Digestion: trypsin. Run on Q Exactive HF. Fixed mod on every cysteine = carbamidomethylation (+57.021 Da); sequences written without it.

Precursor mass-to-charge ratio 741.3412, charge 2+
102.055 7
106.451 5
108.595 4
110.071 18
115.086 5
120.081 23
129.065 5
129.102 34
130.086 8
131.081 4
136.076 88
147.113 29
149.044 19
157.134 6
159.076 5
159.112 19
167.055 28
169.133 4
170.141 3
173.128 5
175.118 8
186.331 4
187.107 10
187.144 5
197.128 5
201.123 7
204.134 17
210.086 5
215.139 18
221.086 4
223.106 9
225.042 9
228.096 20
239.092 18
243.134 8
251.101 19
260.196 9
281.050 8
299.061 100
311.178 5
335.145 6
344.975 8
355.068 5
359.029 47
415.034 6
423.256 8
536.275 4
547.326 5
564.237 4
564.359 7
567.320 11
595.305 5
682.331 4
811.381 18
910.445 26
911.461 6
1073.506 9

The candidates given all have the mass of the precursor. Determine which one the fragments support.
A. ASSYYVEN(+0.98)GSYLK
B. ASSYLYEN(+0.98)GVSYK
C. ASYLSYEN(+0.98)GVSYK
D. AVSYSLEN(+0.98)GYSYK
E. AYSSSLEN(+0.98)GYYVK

A

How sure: very strong, 98%
Interpreted peaks:
147.11,y(1)
260.20,y(2)
423.26,y(3)
567.32,y(5)
682.33,y(6)
811.38,y(7)
910.45,y(8)
1073.51,y(9)
159.08,b(2)
129.10,y(1)-H2O
130.09,y(1)-NH3
228.10,b(3)-H2O
131.08,a(2)
102.06,immonium E
136.08,immonium Y
911.46,y(8) isotope